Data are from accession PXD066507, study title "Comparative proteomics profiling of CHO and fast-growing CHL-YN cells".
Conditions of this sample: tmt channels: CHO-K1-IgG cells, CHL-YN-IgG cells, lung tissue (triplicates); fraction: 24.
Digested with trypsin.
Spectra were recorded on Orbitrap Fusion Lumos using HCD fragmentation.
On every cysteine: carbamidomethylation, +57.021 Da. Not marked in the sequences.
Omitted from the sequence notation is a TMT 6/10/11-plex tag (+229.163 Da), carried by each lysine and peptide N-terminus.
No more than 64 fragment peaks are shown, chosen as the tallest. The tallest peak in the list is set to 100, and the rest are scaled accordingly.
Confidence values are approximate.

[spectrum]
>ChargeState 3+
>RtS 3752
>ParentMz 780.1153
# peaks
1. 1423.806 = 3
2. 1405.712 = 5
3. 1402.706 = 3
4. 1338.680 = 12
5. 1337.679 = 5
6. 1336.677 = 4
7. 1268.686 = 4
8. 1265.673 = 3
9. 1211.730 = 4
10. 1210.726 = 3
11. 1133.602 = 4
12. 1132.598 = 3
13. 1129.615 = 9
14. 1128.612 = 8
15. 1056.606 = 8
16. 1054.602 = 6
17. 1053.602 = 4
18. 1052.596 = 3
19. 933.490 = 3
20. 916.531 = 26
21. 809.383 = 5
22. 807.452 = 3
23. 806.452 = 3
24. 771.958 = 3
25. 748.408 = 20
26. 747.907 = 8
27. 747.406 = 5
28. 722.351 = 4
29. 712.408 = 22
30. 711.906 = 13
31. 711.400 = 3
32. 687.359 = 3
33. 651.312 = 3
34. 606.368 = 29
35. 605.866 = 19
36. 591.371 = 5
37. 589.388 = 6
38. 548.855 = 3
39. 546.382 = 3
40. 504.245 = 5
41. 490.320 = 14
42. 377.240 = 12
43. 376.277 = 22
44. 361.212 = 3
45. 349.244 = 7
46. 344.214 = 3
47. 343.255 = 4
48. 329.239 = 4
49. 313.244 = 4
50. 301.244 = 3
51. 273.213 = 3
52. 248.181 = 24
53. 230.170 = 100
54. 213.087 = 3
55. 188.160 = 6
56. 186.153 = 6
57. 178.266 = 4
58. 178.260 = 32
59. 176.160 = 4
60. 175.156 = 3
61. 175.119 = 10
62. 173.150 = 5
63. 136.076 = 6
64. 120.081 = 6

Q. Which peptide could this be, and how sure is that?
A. FLTFKDPDPTEVNK - very high

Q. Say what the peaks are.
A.
376.277  y1
589.388  y3
916.531  y6
1128.612  y8
377.240  b1
490.320  b2
591.371  b3
1210.726  b6
605.866  b6++
711.906  b8++
349.244  a1
120.081  imm(F)
230.170  tag ion
1129.615  y8 isotope

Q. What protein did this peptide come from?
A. Large ribosomal subunit protein mL39 (Mrpl39, A0A9J7K8K4), residues 148 to 161 (other genes whose proteins hold it: 2).

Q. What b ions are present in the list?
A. b1, b2, b3, b6 and b8.

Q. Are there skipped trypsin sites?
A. 1, C-terminal to K5.